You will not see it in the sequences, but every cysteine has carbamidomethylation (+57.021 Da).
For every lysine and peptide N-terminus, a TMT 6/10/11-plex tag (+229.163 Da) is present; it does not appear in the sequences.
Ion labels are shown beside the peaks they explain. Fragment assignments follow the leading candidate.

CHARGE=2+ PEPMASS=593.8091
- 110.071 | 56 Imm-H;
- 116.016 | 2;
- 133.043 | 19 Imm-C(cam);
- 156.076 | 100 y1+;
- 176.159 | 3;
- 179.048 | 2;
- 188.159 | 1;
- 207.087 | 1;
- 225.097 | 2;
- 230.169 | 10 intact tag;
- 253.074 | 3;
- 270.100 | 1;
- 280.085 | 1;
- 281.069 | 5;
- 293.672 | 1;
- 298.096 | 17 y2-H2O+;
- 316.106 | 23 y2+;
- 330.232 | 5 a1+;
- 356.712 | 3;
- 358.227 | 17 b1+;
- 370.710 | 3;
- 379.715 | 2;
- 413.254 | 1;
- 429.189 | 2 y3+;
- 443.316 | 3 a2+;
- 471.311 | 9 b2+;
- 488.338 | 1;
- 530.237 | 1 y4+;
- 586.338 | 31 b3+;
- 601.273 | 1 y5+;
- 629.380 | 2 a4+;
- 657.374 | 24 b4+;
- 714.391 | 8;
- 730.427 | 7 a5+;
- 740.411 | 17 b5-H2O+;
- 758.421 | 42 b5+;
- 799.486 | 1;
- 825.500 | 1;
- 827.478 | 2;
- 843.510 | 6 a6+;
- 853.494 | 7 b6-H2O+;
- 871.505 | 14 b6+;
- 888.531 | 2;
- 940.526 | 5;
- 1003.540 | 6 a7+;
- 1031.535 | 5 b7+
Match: QIDATLCH
Match confidence: very high, 99%
Elemental formula: C47[13C]4H84N13[15N]O16S
Bonds covered: 7 of 7

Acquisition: Sample species: Nematostella vectensis. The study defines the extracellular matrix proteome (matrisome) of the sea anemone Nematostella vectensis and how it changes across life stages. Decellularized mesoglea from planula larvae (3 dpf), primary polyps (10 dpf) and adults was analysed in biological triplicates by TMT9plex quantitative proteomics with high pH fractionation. Sample details: material: decellularized mesoglea (extracellular matrix). The enzyme used for digestion was trypsin. The data come from Q Exactive.